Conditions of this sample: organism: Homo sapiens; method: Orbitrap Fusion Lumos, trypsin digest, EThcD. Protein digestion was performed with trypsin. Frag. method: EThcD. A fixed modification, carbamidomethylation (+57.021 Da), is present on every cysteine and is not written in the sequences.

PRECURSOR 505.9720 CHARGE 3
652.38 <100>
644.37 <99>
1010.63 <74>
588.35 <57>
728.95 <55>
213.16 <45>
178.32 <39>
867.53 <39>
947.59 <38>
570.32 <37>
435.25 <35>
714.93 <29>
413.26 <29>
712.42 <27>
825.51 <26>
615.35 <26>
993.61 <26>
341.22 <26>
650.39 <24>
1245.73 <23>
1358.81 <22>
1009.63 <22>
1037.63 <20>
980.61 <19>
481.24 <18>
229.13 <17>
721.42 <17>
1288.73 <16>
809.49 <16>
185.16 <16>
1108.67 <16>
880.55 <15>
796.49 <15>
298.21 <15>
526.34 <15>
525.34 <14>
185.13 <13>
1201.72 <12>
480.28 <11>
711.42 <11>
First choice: LVQPDLLALGAHLR (99%)
Monoisotopic mass: 1514.8933 Da
Cleavages seen: 10 of 13
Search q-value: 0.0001
Neutral mass: 1514.894 Da
Order not shown by the fragments: L1-V2, P4-D5
Annotated peaks:
LA internal: 185.13
a2: 185.16
b2: 213.16
LLA internal: 298.21
b3: 341.22
y12^3: 435.25
z4: 480.28
c5: 570.32
y11^2: 588.35
z12^2: 644.37
z6: 650.39
y12^2: 652.38
z7: 721.42
c7: 796.49
c8: 867.53
z9: 947.59
c9: 980.61
c10: 1037.63
c11: 1108.67
c12: 1245.73
z12+H: 1288.73
c13: 1358.81